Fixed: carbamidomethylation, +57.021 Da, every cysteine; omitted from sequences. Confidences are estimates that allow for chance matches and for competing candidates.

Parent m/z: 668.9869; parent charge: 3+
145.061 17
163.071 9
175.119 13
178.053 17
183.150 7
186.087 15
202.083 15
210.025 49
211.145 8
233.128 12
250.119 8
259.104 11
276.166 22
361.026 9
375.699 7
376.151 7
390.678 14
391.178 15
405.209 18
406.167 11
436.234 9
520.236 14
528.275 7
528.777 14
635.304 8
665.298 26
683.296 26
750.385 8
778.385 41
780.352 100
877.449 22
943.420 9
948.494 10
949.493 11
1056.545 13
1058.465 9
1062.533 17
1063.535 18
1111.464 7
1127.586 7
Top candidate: ANLHGGDLVANYPYDETR
Probability correct: 0.99
Modifications: none
Chemical formula: C87H129N25O30
Precursor mass error: +2.6 ppm
Intensity explained: 62%
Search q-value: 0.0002
Source protein: Carboxypeptidase E (CPE, P16870)
Position in protein: 245-262
Taxon: Homo sapiens
Observed mass: 2003.939 Da
Specificity: one end was not made by the enzyme
Order not fixed by the main ion series: A1-N2, L3-H4, G5-D7
Explained peaks:
145.061 17 unknown
163.071 9 unknown
175.119 13 y1
178.053 17 unknown
183.150 7 unknown
186.087 15 b2
202.083 15 unknown
210.025 49 unknown
211.145 8 unknown
233.128 12 unknown
250.119 8 unknown
259.104 11 unknown
276.166 22 y2
361.026 9 unknown
375.699 7 unknown
376.151 7 int PYD
390.678 14 y6++
391.178 15 unknown
405.209 18 y3
406.167 11 unknown
436.234 9 b4
520.236 14 y4
528.275 7 unknown
528.777 14 unknown
635.304 8 unknown
665.298 26 b7
683.296 26 y5
750.385 8 a8
778.385 41 b8
780.352 100 y6
877.449 22 b9
943.420 9 y7
948.494 10 b10
949.493 11 b10 13C
1056.545 13 unknown
1058.465 9 unknown
1062.533 17 b11
1063.535 18 b11 13C
1111.464 7 y9-NH3
1127.586 7 unknown

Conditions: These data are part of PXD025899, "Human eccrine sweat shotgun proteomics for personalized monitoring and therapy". Sample origin: Homo sapiens. Recorded for this sample: run type: pooled QC. Enzyme: trypsin. Spectra were acquired by HCD fragmentation; the instrument was Q Exactive Plus.